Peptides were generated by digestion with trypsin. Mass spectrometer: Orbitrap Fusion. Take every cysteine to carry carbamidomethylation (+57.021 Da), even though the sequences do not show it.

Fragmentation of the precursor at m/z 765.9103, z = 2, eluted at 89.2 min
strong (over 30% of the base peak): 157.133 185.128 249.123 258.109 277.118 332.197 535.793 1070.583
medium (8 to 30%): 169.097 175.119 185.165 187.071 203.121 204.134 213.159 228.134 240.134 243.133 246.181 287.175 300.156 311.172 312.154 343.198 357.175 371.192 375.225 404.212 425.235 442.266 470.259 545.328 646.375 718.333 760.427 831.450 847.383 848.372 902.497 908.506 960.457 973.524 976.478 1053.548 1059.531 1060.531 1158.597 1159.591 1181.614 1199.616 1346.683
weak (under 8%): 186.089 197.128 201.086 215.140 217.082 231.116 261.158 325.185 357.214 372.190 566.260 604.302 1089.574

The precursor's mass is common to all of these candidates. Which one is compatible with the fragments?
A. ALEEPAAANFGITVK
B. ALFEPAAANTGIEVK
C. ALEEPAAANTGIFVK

Candidate B, ALFEPAAANTGIEVK. b and y ion matches: 3 for A, 14 for B and 3 for C.

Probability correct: 0.99
Fragment annotation: 246.181 y2 +VK, 375.225 y3 +E, 545.328 y5 +GI, 646.375 y6 +T, 760.427 y7 +N, 831.450 y8 +A, 902.497 y9 +A, 973.524 y10 +A, 1070.583 y11 +P, 535.793 y11++, 1199.616 y12 +E, 1346.683 y13 +F, 185.128 b2 +AL, 332.197 b3 +F, 357.214 y3-H2O, 1053.548 y11-NH3, 1181.614 y12-H2O, 157.133 a2, 240.134 PAA internal, 300.156 GIE internal, 311.172 PAAA internal
Likely co-fragmented peptide: AGELVVIENAEAEGK [z=2] - 204.134 y2, 258.109 b3, 371.192 b4, 404.212 y4, 470.259 b5, 718.333 y7, 847.383 y8, 960.457 y9, 1059.531 y10, 1158.597 y11